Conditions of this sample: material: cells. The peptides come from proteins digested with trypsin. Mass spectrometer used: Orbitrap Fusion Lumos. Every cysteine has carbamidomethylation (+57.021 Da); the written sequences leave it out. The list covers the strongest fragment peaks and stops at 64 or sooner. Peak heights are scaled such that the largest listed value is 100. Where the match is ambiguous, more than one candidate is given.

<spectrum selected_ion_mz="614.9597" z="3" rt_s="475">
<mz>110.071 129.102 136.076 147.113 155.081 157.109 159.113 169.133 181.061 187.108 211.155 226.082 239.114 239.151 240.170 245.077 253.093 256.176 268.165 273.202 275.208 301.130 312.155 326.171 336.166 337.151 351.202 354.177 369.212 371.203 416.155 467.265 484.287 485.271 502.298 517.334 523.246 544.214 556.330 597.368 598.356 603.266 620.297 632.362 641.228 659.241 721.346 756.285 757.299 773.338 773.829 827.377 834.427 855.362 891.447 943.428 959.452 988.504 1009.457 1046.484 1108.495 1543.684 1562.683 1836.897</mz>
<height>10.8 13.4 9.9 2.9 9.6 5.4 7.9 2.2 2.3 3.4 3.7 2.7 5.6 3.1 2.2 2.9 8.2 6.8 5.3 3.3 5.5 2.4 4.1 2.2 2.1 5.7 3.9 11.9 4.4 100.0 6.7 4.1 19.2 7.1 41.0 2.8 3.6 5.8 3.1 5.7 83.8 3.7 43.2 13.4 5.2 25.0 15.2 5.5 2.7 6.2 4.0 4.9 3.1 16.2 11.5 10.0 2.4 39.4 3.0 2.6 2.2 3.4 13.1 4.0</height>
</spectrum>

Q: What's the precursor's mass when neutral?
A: Taking the proton mass 1.00728 off the m/z and then multiplying by 3 gives 1841.857 Da.

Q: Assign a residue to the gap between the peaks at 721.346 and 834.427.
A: Gap: 113.081 | Match: leucine or isoleucine (L/I) | Residue mass: 113.084

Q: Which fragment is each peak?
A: 620.297 is y6 | 988.504 is y10 | 659.241 is b5 | 855.362 is b7 | 721.346 is y7 | 891.447 is y9 | 110.071 is Imm-H | 136.076 is Imm-Y | 253.093 is b2 | 416.155 is b3 | 544.214 is b4 | 157.109 is y1-H2O | 268.165 is internal-PGI | 641.228 is b5-H2O | 369.212 is internal-PGIT | 312.155 is internal-DPV | 351.202 is internal-PVPG | 603.266 is y6-NH3 | 523.246 is y5 | 834.427 is y8

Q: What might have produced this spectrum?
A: DHYQDPVPGITPSSSSR, 99%

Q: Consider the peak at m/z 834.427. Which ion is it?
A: m/z 834.427: y8, the last 8 residues (ITPSSSSR), charge 1+.